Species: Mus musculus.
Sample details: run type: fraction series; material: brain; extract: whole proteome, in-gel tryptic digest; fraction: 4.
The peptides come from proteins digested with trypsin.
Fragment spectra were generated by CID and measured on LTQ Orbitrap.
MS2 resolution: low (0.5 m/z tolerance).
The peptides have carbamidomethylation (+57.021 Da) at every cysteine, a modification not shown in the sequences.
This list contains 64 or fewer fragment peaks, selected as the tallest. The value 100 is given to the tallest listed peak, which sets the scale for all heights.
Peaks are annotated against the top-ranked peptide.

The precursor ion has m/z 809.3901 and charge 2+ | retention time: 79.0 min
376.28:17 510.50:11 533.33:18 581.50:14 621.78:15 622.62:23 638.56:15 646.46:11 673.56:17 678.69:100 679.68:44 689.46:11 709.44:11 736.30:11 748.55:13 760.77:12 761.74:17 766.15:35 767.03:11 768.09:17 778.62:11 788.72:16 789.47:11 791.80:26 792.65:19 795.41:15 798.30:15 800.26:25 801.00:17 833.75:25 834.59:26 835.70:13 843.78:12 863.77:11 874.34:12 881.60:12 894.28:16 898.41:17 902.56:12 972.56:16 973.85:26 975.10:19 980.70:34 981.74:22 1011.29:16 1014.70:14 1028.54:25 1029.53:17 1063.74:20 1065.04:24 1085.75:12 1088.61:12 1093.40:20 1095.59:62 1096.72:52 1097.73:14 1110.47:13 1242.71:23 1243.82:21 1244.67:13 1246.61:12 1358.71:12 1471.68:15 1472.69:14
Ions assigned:
- 678.69: y10^2
- 1095.59: y8
- 1096.72: y8 iso1
- 980.70: y7
- 1242.71: y9
- 981.74: y7 iso1
- 1243.82: y9 iso1
- 376.28: b3
- 673.56: y5
- 1471.68: b11
- 1472.69: b11 iso1
- 1358.71: b10
- 510.50: y4
Candidate: FDLFDFCYHLLK
Assignment confidence: 99%
Monoisotopic mass: 1616.7697 Da
Precursor error: -2.5 ppm
Share of listed intensity explained: 32%
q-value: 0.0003
From protein: Cytoplasmic FMR1-interacting protein 2 (Cyfip2, Q5SQX6)
Residues: 1173-1184
Protein's organism: Mus musculus
Observed mass: 1616.766 Da
Order taken from the database: F1-D2, F6-C7, H9-L10